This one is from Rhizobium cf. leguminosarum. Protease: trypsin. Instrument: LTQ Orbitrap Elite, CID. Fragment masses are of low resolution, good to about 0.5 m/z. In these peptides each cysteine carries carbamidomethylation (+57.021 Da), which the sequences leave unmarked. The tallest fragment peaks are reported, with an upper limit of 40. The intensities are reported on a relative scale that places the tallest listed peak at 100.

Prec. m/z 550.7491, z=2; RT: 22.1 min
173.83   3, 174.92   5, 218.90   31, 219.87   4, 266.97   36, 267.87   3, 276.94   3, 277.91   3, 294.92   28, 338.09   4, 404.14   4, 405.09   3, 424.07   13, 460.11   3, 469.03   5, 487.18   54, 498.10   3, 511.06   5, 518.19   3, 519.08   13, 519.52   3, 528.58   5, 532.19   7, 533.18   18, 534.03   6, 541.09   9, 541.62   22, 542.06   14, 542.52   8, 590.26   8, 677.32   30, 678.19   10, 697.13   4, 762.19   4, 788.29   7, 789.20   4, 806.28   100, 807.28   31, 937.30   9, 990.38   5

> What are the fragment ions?
806.28 y8 | 266.97 a2 | 807.28 y8 iso1 | 677.32 y7 | 294.92 b2 | 541.62 parent-H2O++ | 424.07 b3 | 519.08 y5 | 678.19 y7 iso1 | 937.30 y9 | 590.26 y6 | 788.29 y8-H2O | 511.06 b4 | 469.03 y9++ | 697.13 b6 | 404.14 y4 | 460.11 y9-H2O++ | 276.94 b2-H2O

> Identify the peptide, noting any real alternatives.
YMESADGTVK
How sure: confident, 99%

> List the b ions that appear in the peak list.
b2, b3, b4 and b6.